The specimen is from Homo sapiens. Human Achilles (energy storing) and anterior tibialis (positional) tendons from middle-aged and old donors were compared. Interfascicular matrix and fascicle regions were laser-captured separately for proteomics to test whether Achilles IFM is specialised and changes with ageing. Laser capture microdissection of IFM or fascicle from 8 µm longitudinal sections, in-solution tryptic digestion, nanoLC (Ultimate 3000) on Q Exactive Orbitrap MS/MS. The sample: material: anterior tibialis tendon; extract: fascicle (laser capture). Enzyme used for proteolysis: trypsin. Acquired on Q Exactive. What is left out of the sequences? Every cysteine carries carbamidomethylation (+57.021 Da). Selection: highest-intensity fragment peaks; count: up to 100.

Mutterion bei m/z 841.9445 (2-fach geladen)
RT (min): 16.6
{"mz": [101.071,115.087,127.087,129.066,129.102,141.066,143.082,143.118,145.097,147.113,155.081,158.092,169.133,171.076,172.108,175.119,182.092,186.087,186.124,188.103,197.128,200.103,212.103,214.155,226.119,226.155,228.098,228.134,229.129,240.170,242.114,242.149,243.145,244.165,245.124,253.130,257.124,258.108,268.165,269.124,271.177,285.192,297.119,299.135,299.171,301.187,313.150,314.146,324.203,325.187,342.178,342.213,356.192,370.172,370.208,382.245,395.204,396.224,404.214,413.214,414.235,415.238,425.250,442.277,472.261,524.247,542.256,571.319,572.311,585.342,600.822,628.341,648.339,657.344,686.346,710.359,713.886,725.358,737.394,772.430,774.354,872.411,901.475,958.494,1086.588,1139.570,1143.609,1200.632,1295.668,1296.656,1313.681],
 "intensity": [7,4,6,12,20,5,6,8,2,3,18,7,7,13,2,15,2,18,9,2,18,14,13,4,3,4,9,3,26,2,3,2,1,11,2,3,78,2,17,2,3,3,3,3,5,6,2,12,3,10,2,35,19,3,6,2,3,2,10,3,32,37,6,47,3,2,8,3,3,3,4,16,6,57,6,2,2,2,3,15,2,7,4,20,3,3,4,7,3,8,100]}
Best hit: unknown